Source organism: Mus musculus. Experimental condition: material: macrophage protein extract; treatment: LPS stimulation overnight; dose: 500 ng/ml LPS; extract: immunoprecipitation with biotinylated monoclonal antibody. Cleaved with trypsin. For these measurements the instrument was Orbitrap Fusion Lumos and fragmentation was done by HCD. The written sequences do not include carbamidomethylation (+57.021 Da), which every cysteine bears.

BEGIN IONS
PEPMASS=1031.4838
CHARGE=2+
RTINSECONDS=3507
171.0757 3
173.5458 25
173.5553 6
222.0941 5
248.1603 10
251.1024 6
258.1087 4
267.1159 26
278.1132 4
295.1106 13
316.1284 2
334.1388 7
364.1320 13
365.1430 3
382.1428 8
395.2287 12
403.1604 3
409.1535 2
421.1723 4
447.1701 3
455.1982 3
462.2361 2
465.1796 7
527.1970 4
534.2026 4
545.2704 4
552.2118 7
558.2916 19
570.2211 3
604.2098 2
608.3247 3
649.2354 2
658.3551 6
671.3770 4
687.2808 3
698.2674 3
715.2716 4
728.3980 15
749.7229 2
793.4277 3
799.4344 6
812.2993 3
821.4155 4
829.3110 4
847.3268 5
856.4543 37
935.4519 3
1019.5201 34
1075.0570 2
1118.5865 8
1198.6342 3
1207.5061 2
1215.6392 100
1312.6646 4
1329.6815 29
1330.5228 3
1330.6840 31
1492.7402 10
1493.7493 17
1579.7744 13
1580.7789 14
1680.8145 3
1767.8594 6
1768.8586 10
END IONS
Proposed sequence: MYSTSYNPVYGAGIYFTK
Conf.: 0.99
Formula: C97H136N20O28S | Precursor error: -1.1 ppm | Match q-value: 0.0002 | Source protein: Protein mono-ADP-ribosyltransferase PARP9 (Parp9, Q8CAS9) | Residues: 730-747 | Species: Mus musculus | Order not fixed by the main ion series: M1-Y2, T17-K18
Peak labels: y2 248.1603 | y3 395.2287 | y4 558.2916 | y5 671.3770 | y6 728.3980 | y7 799.4344 | y8 856.4543 | y9 1019.5201 | y10 1118.5865 | y11 1215.6392 | y11(2+) 608.3247 | y12 1329.6815 | y13 1492.7402 | y14 1579.7744 | y15 1680.8145 | y16 1767.8594 | b2 295.1106 | b3 382.1428 | b5 570.2211 | b7 847.3268 | y12-17 1312.6646 | b3-18 364.1320 | b4-18 465.1796 | b5-18 552.2118 | b6-18 715.2716 | b7-18 829.3110 | a2 267.1159 | internal YS 251.1024 | internal YN 278.1132 | internal SYN 365.1430 | internal PVYGAG 545.2704 | y12+i 1330.6840 | y13+i 1493.7493 | y14+i 1580.7789 | y16+i 1768.8586